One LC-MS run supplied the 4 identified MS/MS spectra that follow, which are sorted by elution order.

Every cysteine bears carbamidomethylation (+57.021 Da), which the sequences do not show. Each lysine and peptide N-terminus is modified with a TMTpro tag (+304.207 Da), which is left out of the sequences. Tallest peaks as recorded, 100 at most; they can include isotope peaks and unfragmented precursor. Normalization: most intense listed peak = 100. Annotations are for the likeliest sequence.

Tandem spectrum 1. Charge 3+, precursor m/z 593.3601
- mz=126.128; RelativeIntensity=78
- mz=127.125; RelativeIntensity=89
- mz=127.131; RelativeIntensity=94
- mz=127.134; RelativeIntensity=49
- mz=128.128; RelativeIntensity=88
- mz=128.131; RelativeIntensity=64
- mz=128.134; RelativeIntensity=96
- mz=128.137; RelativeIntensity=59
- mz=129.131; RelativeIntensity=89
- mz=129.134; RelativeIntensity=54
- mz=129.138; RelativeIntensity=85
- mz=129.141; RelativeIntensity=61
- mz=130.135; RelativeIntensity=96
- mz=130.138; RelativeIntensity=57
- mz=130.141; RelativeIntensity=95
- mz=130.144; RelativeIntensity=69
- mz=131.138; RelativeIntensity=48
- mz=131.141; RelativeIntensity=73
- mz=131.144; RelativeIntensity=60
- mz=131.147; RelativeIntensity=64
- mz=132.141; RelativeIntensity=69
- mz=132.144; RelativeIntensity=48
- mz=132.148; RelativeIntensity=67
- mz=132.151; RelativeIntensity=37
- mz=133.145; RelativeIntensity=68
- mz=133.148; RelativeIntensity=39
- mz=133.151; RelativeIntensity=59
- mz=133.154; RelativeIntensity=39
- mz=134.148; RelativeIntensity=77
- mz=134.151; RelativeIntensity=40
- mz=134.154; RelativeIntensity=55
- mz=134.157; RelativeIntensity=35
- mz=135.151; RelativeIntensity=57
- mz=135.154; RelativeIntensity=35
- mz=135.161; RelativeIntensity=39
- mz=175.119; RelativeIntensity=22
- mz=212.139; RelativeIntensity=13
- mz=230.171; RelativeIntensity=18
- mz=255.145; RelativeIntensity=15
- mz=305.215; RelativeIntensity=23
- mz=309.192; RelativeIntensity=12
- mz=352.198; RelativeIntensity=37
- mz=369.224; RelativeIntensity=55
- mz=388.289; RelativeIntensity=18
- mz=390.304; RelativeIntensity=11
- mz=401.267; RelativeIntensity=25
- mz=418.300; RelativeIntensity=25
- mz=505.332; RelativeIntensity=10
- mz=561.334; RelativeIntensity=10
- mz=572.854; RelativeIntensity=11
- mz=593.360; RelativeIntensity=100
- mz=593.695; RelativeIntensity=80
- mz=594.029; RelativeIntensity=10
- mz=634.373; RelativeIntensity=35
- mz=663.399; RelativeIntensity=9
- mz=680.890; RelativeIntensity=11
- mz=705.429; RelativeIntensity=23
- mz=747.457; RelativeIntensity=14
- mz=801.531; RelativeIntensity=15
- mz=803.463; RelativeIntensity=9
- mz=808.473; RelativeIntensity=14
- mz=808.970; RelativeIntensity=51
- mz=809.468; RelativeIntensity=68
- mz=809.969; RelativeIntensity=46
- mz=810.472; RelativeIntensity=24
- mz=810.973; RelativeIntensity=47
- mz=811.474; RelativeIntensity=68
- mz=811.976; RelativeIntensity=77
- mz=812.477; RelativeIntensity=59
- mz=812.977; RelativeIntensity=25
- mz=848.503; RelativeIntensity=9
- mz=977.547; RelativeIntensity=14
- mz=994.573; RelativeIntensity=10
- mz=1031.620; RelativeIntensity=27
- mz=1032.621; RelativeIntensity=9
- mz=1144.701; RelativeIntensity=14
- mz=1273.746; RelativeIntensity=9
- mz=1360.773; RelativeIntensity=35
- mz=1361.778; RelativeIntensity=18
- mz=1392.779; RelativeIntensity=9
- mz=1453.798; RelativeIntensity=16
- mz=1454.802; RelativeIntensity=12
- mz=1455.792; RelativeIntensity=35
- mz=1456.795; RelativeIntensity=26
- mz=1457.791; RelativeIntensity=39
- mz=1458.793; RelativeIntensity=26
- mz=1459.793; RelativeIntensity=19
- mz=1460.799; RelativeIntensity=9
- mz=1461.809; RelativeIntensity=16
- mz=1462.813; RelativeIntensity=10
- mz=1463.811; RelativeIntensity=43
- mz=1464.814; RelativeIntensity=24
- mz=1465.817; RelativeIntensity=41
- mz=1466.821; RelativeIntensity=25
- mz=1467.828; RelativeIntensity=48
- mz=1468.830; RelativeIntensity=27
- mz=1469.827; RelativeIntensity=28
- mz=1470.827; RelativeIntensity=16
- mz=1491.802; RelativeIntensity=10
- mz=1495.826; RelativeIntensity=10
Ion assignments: 126.13 (reporter ion), 127.13 (reporter ion), 127.13 (reporter ion), 127.13 (reporter ion), 128.13 (reporter ion), 128.13 (reporter ion), 128.13 (reporter ion), 128.14 (reporter ion), 129.13 (reporter ion), 129.13 (reporter ion), 129.14 (reporter ion), 129.14 (reporter ion), 130.14 (reporter ion), 130.14 (reporter ion), 130.14 (reporter ion), 130.14 (reporter ion), 131.14 (reporter ion), 131.14 (reporter ion), 131.14 (reporter ion), 131.15 (reporter ion), 132.14 (reporter ion), 132.14 (reporter ion), 132.15 (reporter ion), 132.15 (reporter ion), 133.15 (reporter ion), 133.15 (reporter ion), 133.15 (reporter ion), 133.15 (reporter ion), 134.15 (reporter ion), 134.15 (reporter ion), 134.15 (reporter ion), 134.16 (reporter ion), 135.15 (reporter ion), 135.15 (reporter ion), 135.16 (reporter ion), 175.12 (y1), 255.15 (y2-NH3), 305.22 (tag ion), 352.20 (y3-NH3), 369.22 (y3), 390.30 (a1), 401.27 (y4^2), 418.30 (b1), 505.33 (b2), 572.85 (y7^2), 593.36 (parent^3), 593.70 (parent^3+i), 594.03 (parent^3+2i), 634.37 (b3), 663.40 (internal-TEK), 680.89 (y9^2), 705.43 (b7^2), 747.46 (b4), 801.53 (y4), 848.50 (b5), 977.55 (b6), 1031.62 (y6), 1032.62 (y6+i), 1144.70 (y7), 1273.75 (y8), 1360.77 (y9), 1361.78 (y9+i)
Possible identities:
  LSEITEKPPR (99%)
PTMs: only the fixed ones
Precursor neutral mass: 1777.058 Da

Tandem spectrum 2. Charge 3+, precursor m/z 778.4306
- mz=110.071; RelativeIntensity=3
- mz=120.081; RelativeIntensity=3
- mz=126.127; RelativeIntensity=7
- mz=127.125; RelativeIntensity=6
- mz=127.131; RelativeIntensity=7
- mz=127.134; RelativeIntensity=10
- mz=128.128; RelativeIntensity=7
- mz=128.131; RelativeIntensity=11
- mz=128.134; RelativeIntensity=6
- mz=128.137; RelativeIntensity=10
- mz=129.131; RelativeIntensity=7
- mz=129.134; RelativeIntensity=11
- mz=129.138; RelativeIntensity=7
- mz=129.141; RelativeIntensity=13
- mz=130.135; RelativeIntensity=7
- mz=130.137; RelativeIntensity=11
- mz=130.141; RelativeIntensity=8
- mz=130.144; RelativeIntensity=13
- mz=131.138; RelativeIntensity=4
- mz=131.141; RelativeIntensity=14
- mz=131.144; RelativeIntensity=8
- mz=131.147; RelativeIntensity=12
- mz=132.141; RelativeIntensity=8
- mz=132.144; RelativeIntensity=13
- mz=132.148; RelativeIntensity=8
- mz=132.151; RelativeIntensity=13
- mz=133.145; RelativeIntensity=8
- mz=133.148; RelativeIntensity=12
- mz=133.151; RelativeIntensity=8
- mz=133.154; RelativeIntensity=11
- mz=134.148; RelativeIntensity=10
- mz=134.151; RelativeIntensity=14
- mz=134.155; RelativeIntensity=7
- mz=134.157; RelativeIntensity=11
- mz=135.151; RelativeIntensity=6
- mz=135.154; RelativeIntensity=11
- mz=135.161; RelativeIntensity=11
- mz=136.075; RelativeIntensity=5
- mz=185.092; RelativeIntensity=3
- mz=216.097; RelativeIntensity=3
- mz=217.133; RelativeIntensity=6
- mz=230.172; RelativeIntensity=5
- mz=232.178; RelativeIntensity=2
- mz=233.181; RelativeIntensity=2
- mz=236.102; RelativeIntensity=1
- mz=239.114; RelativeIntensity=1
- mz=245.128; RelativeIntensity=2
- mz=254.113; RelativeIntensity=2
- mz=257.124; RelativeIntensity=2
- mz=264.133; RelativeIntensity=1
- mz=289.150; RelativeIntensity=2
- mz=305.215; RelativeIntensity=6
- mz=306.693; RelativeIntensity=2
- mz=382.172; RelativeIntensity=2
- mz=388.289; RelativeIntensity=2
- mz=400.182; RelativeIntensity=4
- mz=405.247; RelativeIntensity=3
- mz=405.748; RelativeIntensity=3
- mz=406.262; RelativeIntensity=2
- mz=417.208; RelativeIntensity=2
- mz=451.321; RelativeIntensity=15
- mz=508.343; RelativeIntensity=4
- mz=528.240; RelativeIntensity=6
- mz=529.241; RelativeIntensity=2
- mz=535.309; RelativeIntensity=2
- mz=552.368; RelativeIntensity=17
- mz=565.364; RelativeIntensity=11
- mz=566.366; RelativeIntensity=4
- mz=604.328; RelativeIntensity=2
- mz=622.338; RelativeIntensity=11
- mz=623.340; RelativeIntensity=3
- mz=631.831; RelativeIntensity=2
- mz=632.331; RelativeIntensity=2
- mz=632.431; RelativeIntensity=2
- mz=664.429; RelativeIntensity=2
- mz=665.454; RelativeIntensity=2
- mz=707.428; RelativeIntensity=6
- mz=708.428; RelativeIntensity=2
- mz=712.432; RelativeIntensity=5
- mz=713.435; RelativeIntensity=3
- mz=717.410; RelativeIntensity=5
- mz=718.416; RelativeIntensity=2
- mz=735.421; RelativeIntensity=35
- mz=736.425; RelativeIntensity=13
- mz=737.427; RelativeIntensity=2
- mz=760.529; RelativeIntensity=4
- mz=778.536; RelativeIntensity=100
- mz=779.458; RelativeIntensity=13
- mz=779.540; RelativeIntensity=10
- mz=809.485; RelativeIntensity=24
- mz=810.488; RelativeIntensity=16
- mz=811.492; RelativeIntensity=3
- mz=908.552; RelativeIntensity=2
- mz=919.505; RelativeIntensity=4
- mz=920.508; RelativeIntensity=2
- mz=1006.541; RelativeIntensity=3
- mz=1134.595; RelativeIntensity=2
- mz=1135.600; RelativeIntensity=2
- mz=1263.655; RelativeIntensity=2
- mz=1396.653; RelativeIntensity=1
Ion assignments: 120.08 (F immonium), 126.13 (reporter ion), 127.13 (reporter ion), 127.13 (reporter ion), 127.13 (reporter ion), 128.13 (reporter ion), 128.13 (reporter ion), 128.13 (reporter ion), 128.14 (reporter ion), 129.13 (reporter ion), 129.13 (reporter ion), 129.14 (reporter ion), 129.14 (reporter ion), 130.14 (reporter ion), 130.14 (reporter ion), 130.14 (reporter ion), 130.14 (reporter ion), 131.14 (reporter ion), 131.14 (reporter ion), 131.14 (reporter ion), 131.15 (reporter ion), 132.14 (reporter ion), 132.14 (reporter ion), 132.15 (reporter ion), 132.15 (reporter ion), 133.15 (reporter ion), 133.15 (reporter ion), 133.15 (reporter ion), 133.15 (reporter ion), 134.15 (reporter ion), 134.15 (reporter ion), 134.16 (reporter ion), 134.16 (reporter ion), 135.15 (reporter ion), 135.15 (reporter ion), 135.16 (reporter ion), 136.08 (Y immonium), 185.09 (internal-PS), 216.10 (internal-SQ), 217.13 (internal-PF-CO), 245.13 (internal-PF), 257.12 (internal-QQ), 305.22 (tag ion), 400.18 (internal-PSSQ), 405.25 (y5^2), 406.26 (b1), 451.32 (y1), 508.34 (y2), 528.24 (internal-PSSQQ), 529.24 (internal-PSSQQ+i), 535.31 (b2), 565.36 (y3), 566.37 (y3+i), 604.33 (b3-H2O), 622.34 (b3), 623.34 (b3+i), 707.43 (a4), 708.43 (a4+i), 712.43 (y4), 713.44 (y4+i), 717.41 (b4-H2O), 718.42 (b4-H2O+i), 735.42 (b4), 736.43 (b4+i), 737.43 (b4+2i), 809.49 (y5), 810.49 (y5+i), 811.49 (y5+2i), 908.55 (y6), 919.51 (b6), 920.51 (b6+i), 1006.54 (b7), 1134.60 (b8), 1135.60 (b8+i)
Possible identities:
  TESLPSSQQYVPFGGK (90%)
PTMs: only the fixed ones
Precursor neutral mass: 2332.270 Da

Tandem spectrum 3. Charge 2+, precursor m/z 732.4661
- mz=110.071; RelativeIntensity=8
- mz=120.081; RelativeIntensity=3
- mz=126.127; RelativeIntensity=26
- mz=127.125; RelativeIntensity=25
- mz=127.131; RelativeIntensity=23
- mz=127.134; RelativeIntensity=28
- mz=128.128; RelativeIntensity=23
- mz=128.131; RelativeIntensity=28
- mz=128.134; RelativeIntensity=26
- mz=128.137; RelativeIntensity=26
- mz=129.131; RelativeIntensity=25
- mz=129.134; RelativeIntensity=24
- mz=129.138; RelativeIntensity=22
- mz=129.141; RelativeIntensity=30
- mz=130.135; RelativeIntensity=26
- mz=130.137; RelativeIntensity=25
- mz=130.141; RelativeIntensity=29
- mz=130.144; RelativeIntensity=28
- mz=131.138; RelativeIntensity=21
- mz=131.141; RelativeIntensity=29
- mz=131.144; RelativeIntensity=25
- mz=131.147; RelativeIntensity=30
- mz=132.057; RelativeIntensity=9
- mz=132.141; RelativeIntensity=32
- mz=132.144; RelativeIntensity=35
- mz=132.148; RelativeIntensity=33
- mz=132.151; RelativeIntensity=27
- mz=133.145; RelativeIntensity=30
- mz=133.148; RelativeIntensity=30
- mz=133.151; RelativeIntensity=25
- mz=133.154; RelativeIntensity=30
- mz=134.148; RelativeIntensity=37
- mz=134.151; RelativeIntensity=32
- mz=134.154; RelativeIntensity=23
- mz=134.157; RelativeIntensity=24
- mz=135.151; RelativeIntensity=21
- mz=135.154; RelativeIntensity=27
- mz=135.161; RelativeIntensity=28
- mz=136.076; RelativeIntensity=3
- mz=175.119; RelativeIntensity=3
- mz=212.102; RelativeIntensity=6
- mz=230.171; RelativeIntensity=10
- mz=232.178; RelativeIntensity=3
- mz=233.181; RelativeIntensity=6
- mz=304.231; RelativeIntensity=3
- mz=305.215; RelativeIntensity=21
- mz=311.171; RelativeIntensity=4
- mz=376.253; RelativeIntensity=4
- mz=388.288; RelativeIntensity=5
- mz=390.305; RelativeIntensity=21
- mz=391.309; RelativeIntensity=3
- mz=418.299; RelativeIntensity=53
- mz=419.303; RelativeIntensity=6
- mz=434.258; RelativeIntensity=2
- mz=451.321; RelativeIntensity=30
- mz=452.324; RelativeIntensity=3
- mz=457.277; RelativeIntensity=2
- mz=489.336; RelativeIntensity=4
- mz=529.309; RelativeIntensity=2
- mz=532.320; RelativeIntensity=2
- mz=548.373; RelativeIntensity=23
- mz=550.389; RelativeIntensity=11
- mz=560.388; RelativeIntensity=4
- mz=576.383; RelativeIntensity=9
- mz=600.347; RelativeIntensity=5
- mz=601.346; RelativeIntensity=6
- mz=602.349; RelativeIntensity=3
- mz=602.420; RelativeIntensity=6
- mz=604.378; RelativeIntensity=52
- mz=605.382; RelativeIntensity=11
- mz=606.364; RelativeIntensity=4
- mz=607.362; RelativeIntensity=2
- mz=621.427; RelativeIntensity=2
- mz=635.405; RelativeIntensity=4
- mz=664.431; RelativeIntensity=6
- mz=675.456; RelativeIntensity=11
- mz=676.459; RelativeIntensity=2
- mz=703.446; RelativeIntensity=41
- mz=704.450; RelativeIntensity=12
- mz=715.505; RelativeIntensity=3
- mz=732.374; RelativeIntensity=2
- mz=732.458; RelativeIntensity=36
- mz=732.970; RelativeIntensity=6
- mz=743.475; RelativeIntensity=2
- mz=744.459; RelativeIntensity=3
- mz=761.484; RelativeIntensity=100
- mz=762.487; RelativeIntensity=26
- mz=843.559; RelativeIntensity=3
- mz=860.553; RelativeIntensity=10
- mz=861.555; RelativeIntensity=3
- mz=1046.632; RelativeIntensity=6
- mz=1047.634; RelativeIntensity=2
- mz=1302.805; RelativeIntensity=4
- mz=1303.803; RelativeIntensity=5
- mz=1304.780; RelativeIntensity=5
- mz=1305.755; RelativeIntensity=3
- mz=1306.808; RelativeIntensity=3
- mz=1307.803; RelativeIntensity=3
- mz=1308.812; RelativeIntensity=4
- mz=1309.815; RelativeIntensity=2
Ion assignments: 126.13 (reporter ion), 127.13 (reporter ion), 127.13 (reporter ion), 127.13 (reporter ion), 128.13 (reporter ion), 128.13 (reporter ion), 128.13 (reporter ion), 128.14 (reporter ion), 129.13 (reporter ion), 129.13 (reporter ion), 129.14 (reporter ion), 129.14 (reporter ion), 130.14 (reporter ion), 130.14 (reporter ion), 130.14 (reporter ion), 130.14 (reporter ion), 131.14 (reporter ion), 131.14 (reporter ion), 131.14 (reporter ion), 131.15 (reporter ion), 132.14 (reporter ion), 132.14 (reporter ion), 132.15 (reporter ion), 132.15 (reporter ion), 133.15 (reporter ion), 133.15 (reporter ion), 133.15 (reporter ion), 133.15 (reporter ion), 134.15 (reporter ion), 134.15 (reporter ion), 134.15 (reporter ion), 134.16 (reporter ion), 135.15 (reporter ion), 135.15 (reporter ion), 135.16 (reporter ion), 212.10 (internal-PN), 305.22 (tag ion), 311.17 (internal-VPN), 390.31 (a1), 391.31 (a1+i), 418.30 (b1), 419.30 (b1+i), 451.32 (y1), 452.32 (y1+i), 550.39 (y2), 576.38 (a2), 604.38 (b2), 605.38 (b2+i), 664.43 (y3), 675.46 (a3), 676.46 (a3+i), 703.45 (b3), 704.45 (b3+i), 743.48 (y4-H2O), 744.46 (y4-NH3), 761.48 (y4), 762.49 (y4+i), 860.55 (y5), 861.56 (y5+i), 1046.63 (y6), 1047.63 (y6+i)
Possible identities:
  IWVPNVK (99%)
PTMs: only the fixed ones
Precursor neutral mass: 1462.918 Da

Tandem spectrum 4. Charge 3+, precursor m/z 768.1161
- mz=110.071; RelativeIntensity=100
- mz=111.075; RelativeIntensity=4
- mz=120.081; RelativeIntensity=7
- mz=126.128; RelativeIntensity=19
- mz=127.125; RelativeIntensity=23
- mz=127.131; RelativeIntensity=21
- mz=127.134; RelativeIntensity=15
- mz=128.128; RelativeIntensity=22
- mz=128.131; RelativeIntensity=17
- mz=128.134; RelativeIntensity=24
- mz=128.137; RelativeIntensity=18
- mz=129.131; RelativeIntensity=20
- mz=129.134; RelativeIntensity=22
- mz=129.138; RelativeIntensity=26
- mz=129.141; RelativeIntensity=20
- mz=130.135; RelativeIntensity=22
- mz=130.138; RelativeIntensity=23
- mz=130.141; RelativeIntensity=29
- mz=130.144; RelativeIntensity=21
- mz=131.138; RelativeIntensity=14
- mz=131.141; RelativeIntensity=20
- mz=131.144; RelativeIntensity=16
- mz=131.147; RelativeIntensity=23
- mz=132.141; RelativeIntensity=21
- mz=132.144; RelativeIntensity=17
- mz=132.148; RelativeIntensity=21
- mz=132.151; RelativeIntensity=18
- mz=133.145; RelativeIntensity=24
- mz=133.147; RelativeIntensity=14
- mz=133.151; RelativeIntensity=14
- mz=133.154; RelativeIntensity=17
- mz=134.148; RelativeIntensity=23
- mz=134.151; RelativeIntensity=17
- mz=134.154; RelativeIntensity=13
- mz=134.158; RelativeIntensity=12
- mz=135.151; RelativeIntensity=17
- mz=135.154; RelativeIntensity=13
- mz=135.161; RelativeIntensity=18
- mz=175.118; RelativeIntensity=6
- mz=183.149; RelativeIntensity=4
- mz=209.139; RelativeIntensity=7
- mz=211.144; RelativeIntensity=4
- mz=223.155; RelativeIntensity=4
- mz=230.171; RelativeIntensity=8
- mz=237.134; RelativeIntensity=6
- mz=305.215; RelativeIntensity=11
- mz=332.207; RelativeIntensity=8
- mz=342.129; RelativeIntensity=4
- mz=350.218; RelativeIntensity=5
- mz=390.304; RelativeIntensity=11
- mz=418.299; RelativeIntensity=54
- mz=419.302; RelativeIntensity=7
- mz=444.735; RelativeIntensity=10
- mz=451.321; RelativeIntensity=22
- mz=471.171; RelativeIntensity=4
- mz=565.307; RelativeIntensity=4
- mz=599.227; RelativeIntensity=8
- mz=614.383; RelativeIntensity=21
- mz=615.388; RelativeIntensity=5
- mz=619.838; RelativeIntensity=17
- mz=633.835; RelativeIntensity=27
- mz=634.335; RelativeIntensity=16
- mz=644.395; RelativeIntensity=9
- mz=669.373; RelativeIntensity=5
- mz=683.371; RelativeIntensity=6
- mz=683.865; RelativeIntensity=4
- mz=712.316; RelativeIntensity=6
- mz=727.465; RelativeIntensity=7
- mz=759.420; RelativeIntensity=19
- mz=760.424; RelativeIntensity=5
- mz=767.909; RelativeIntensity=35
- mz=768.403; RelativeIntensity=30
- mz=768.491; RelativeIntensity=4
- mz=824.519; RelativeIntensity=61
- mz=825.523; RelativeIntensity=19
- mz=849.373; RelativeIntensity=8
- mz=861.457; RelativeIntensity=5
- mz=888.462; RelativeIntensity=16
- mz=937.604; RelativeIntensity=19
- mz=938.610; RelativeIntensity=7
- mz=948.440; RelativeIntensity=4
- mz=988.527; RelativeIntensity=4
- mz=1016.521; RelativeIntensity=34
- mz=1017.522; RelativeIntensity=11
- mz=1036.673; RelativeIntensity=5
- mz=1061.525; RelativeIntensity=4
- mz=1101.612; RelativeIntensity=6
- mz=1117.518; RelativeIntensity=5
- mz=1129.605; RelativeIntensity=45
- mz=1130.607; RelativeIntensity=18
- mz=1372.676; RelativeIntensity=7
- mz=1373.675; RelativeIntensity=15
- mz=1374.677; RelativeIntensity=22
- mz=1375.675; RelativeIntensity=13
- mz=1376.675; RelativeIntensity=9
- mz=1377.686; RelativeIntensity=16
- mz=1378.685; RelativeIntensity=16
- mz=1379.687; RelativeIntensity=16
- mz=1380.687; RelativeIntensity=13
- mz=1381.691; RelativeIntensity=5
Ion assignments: 110.07 (H immonium), 111.08 (H immonium+i), 126.13 (reporter ion), 127.13 (reporter ion), 127.13 (reporter ion), 127.13 (reporter ion), 128.13 (reporter ion), 128.13 (reporter ion), 128.13 (reporter ion), 128.14 (reporter ion), 129.13 (reporter ion), 129.13 (reporter ion), 129.14 (reporter ion), 129.14 (reporter ion), 130.14 (reporter ion), 130.14 (reporter ion), 130.14 (reporter ion), 130.14 (reporter ion), 131.14 (reporter ion), 131.14 (reporter ion), 131.14 (reporter ion), 131.15 (reporter ion), 132.14 (reporter ion), 132.14 (reporter ion), 132.15 (reporter ion), 132.15 (reporter ion), 133.15 (reporter ion), 133.15 (reporter ion), 133.15 (reporter ion), 133.15 (reporter ion), 134.15 (reporter ion), 134.15 (reporter ion), 134.15 (reporter ion), 134.16 (reporter ion), 135.15 (reporter ion), 135.15 (reporter ion), 135.16 (reporter ion), 183.15 (internal-LP-CO), 209.14 (internal-HV-CO), 211.14 (internal-LP), 237.13 (internal-HV), 305.22 (tag ion), 342.13 (internal-PED), 350.22 (internal-LHV), 390.30 (a1), 418.30 (b1), 419.30 (b1+i), 451.32 (y1), 471.17 (internal-PEDE), 599.23 (internal-PEDEQ), 614.38 (y2), 615.39 (y2+i), 633.84 (b8^2), 634.34 (b8^2+i), 644.40 (b3), 683.37 (b9^2), 712.32 (internal-PEDEQL), 727.47 (y3), 759.42 (b4), 760.42 (b4+i), 824.52 (y4), 825.52 (y4+i), 888.46 (b5), 937.60 (y5), 938.61 (y5+i), 988.53 (a6), 1016.52 (b6), 1017.52 (b6+i), 1036.67 (y6), 1101.61 (a7), 1129.61 (b7), 1130.61 (b7+i)
Possible identities:
  IPEDEQLHVLPLYK (99%)
PTMs: only the fixed ones
Precursor neutral mass: 2301.326 Da

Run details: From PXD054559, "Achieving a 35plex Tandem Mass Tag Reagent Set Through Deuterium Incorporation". The sample material stems from Homo sapiens. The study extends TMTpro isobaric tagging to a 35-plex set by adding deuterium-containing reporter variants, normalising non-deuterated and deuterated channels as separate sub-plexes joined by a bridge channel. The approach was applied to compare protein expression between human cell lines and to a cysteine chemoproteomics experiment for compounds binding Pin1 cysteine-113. Sample details: material: cells. Digested with trypsin. Fragmentation = HCD.